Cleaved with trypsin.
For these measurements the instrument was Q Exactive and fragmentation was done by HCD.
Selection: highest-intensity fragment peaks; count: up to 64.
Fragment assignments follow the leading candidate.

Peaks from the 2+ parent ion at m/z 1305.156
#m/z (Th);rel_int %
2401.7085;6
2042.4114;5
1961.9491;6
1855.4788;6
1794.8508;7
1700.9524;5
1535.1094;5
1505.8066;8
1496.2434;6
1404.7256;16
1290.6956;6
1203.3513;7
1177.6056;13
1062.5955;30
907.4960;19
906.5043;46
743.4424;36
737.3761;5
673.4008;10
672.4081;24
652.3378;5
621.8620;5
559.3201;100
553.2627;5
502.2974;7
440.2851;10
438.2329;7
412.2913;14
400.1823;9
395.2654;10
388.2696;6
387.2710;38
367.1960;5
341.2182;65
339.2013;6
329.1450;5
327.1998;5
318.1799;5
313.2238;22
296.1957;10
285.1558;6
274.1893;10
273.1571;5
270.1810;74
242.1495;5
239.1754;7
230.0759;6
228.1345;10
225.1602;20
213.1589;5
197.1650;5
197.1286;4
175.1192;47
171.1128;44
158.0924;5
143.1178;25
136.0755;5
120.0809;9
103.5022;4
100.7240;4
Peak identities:
120.0809: F immonium
136.0755: Y immonium
143.1178: a2
158.0924: y1-NH3
171.1128: b2
175.1192: y1
213.1589: int(LV)
228.1345: int(NL)
230.0759: int(ND)
242.1495: int(AIG)
270.1810: b3
274.1893: y2
285.1558: int(AVN)
313.2238: a4
329.1450: int(VND)
341.2182: b4
387.2710: y3
400.1823: int(AVND)
412.2913: a5
440.2851: b5
502.2974: y4
559.3201: y5
652.3378: b7-NH3
672.4081: y6
743.4424: y7
906.5043: y8
1062.5955: y10
1290.6956: y12
1505.8066: y14
Putative peptide: GLVAVNDFC(cam)QTNLDGVYAIGDLVR, probability 99%
Bonds covered: 15 of 23